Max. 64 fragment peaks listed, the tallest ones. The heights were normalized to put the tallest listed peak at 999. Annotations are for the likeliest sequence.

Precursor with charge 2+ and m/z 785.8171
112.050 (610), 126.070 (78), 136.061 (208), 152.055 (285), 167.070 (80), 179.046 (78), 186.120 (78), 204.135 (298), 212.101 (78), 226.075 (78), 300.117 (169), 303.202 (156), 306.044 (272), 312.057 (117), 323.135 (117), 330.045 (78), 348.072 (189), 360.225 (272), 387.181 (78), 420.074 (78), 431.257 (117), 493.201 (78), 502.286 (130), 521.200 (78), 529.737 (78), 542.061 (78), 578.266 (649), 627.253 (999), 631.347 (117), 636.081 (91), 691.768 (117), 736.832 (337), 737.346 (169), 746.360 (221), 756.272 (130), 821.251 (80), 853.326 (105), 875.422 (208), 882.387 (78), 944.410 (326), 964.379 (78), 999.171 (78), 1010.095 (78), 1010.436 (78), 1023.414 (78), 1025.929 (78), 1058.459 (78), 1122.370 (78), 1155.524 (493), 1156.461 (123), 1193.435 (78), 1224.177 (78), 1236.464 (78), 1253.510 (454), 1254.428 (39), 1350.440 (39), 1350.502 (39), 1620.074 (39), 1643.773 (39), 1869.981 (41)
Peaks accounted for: 627.253 is y12++; 578.266 is y12-H3PO4++; 1155.524 is y12-H3PO4; 1253.510 is y12; 736.832 is parent-H3PO4++; 204.135 is y2; 360.225 is y4; 746.360 is y8; 875.422 is y9; 300.117 is b3-H2O; 303.202 is y3; 1156.461 is y11; 431.257 is y5; 631.347 is y7; 691.768 is y13++; 529.737 is y11-H3PO4++; 1058.459 is y11-H3PO4; 1122.370 is b10-H2O; 1236.464 is y12-NH3
Rank 1: TSEPNS(ph)EDEAAGVGK
Estimated probability: 0.99
Matched intensity: 52%
Cleavages seen: 10 of 14
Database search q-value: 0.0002

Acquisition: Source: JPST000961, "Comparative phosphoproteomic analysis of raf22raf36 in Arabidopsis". Sample: Arabidopsis thaliana. The study examines how the Raf-like kinases Raf36 and Raf22, which act downstream of SnRK2 kinases, shape abscisic acid (ABA) signalling in Arabidopsis. Phosphoproteomes of wild-type and raf22raf36-1 double mutant plants were compared to find proteins phosphorylated downstream of these kinases. Protease: trypsin. Acquisition instrument: TripleTOF 5600.